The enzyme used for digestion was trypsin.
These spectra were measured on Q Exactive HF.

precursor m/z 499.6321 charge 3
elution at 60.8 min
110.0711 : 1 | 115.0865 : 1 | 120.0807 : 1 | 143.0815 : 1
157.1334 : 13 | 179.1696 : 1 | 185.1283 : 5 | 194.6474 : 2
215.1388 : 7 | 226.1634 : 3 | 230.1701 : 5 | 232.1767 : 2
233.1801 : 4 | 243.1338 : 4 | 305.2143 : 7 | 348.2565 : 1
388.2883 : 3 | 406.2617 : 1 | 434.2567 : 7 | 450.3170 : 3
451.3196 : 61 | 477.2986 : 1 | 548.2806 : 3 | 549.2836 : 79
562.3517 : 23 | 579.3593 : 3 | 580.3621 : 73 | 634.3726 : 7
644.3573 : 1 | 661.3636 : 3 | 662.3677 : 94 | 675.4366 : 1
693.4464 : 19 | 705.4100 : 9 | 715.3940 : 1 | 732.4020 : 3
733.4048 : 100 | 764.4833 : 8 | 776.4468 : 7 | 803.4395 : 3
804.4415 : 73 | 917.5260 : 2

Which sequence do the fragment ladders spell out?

The neutral mass of the precursor (m/z 499.6321, 3+) is 1495.874 Da.

y series, reading in from the C-terminus, initial value water plus a proton (19.018):
y1 451.3196: +432.3018 = K(+304.21)
y2 580.3621: +129.0425 = E
y3 693.4464: +113.0843 = L/I
y4 764.4833: +71.0369 = A
From the last y ion up to MH+: 732.40 = an unassigned stretch

In the b series, reading runs from the N-terminus and begins at a proton (1.007):
b1 434.2567: +433.2494 = E with the terminal +304.21
b2 549.2836: +115.0269 = D
b3 662.3677: +113.0841 = L/I
b4 733.4048: +71.0371 = A
b5 804.4415: +71.0367 = A
b6 917.5260: +113.0845 = L/I
MH+ less water exceeds the last b ion by 561.35, corresponding to possibly E + K(+304.21) (order not shown)

(+304.21)-EDLAALEK(+304.21), calculated mass 1495.874 Da, is the peptide that was matched. Caveat: nothing in these steps tells L from I.

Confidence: 99%
Annotation:
y1 451.3196
y1^2+ 226.1634
y2 580.3621
y3 693.4464
y4 764.4833
b1 434.2567
b2 549.2836
b3 662.3677
b4 733.4048
b5 804.4415
b6 917.5260
y2-18 562.3517
y3-18 675.4366
b3-18 644.3573
b4-18 715.3940
a1 406.2617
a3 634.3726
a4 705.4100
a5 776.4468
int AA-28 115.0865
int AA 143.0815
int LA-28 157.1334
int LA 185.1283
int LE-28 215.1388
int LE 243.1338
intact tag 305.2143